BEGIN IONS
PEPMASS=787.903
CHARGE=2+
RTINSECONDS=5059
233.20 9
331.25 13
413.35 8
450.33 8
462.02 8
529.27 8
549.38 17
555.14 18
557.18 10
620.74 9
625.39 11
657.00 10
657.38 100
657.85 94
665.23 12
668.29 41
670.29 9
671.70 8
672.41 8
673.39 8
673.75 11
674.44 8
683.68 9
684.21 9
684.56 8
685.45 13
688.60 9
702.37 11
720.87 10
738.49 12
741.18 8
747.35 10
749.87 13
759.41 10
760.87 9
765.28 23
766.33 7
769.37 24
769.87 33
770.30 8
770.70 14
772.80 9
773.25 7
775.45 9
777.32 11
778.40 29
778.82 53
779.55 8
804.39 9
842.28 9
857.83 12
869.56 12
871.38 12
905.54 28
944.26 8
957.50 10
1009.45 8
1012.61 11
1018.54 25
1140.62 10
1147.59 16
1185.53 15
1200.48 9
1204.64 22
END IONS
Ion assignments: 331.25 [y3 +AIK], 804.39 [y7], 905.54 [y8 +T], 1018.54 [y9 +L], 1147.59 [y10 +E], 1204.64 [y11 +G], 557.18 [b6], 670.29 [b7 +L], 672.41 [y6-NH3], 529.27 [a6], 778.82 [precursor-H2O^2]
Likeliest peptide: LGAEGELTDQMVAIK (confidence 99%)
Monoisotopic mass: 1573.8022 Da
Cleavages seen: 6 of 14
Protein's organism: Prymnesium parvum
Neutral mass: 1573.791 Da

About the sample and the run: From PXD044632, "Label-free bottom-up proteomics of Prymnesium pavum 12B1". Organism(s): Prymnesium parvum. Proteolysis: trypsin. Measured on Orbitrap Fusion (CID). Fragments were measured at unit resolution, so match them within 0.5 m/z.